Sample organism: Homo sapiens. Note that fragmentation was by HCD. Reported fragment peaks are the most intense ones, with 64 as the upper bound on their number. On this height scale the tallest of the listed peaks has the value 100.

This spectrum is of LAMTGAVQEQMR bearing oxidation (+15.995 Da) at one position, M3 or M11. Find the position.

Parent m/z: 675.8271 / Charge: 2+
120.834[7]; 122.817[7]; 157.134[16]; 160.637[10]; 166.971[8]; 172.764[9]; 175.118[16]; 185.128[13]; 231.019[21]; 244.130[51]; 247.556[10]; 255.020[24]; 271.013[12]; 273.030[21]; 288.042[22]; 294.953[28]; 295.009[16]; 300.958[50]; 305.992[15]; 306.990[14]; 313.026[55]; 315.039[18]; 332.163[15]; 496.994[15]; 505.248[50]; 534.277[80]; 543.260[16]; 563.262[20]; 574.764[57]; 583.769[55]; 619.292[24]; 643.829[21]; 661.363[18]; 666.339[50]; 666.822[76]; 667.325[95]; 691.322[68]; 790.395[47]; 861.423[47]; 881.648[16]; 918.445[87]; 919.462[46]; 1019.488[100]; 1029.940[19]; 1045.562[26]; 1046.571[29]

The observation of y5 at 691.322, y8 at 918.445 and y9 at 1019.488 is consistent with M3 and inconsistent with M11. Result: site M3, LAM[Oxidation]TGAVQEQMR.

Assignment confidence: 0.99
Ions assigned:
y1	175.118
y4	563.262
y5	691.322
y6	790.395
y7	861.423
y8	918.445
y9	1019.488
y10(2+)	583.769
y11(2+)	619.292
b2	185.128
b3	332.163
y10-H2O(2+)	574.764
b6-H2O	543.260
a2	157.134
prec-CH4SO(2+)	643.829
prec-H2O(2+)	666.822
prec-NH3(2+)	667.325